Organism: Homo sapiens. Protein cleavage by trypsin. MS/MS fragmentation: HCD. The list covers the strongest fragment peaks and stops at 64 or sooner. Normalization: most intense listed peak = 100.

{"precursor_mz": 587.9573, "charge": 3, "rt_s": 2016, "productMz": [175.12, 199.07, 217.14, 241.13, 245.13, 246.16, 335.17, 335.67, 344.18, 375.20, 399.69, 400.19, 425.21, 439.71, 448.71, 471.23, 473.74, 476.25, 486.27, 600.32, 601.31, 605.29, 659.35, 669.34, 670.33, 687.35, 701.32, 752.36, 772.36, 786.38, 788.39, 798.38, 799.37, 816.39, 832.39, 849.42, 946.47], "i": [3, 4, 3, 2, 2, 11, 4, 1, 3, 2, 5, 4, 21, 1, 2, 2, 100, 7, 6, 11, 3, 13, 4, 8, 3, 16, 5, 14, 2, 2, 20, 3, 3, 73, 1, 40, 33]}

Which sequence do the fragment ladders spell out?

Precursor m/z 587.9573 at 3+ works out to 1760.850 Da neutral mass.

y series | from C-terminus | start H2O + H+ (19.018):
y1 175.12: +156.10 = R
y2 246.16: +71.04 = A
y3 375.20: +129.04 = E
y4 476.25: +101.05 = T
y5 605.29: +129.04 = E
y6 752.36: +147.07 = F
y7 849.42: +97.06 = P
y8 946.47: +97.05 = P
Spacing between the final y ion and MH+: 815.39 = a stretch that the mass alone does not identify

From the N-terminus, the b series, with one proton (1.007) as its origin:
b? 486.27: +485.26 = a stretch that the mass alone does not identify
b? 600.32: +114.05 = N
b? 687.35: +87.03 = S
b? 816.39: +129.04 = E

Sequence with mass gaps: [gap 485.26]NSEPPFETEAR.

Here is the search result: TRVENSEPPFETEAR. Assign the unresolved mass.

485.26: TRVE, 485.260 by calculation
Whole peptide: calculated 1760.833 Da, measured 1760.850.

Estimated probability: 99%
Interpreted peaks: {"175.12": "y1", "246.16": "y2", "375.20": "y3", "476.25": "y4", "605.29": "y5", "752.36": "y6", "849.42": "y7", "425.21": "y7++", "946.47": "y8", "473.74": "y8++", "486.27": "b4", "600.32": "b5", "687.35": "b6", "344.18": "b6++", "816.39": "b7", "832.39": "y7-NH3", "241.13": "b2-NH3", "669.34": "b6-H2O", "335.17": "b6-H2O++", "798.38": "b7-H2O", "799.37": "b7-NH3", "399.69": "b7-H2O++", "400.19": "b7-NH3++", "448.71": "b8-NH3++", "659.35": "a6", "788.39": "a7", "217.14": "PF-CO internal", "245.13": "PF internal", "471.23": "EPPF internal", "701.32": "PPFETE internal"}